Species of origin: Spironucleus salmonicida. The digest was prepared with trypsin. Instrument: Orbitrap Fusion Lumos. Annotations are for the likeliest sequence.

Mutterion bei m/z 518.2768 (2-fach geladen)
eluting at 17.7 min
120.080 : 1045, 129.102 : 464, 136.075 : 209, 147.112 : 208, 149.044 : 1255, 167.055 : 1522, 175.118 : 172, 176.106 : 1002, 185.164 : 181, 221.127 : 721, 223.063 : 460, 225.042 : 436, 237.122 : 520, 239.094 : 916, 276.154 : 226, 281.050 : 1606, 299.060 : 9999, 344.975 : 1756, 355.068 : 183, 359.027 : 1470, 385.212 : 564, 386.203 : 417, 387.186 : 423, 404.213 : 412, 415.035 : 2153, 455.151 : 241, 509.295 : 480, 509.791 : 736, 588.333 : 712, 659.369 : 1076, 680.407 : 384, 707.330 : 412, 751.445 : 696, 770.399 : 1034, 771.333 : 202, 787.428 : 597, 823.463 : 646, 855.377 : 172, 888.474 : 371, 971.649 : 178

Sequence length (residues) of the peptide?
9 residues.

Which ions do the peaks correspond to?
y1+ +K at 147.11 | y2+ +E at 276.15 | y3+ +Q at 404.21 | y5+ +AL at 588.33 | y6+ +A at 659.37 | y7+ +Q at 787.43 | y8+ +T at 888.47 | y1-H2O+ at 129.10 | y3-H2O+ at 386.20 | y3-NH3+ at 387.19 | y7-NH3+ at 770.40 | y7-H2O++ at 385.21 | a2+ at 221.13 | imm. F at 120.08

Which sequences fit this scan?
- FTQAALQEK (secure, 99%)

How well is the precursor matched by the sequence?
The error is -0.6 ppm, given a calculated m/z of 518.2771.

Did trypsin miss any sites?
Missed cleavages: none.

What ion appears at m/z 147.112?
The identity of the m/z 147.112 peak is y1+: the last residue (K), charge 1+.

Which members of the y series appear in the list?
y1, y2, y3, y5, y6, y7 and y8.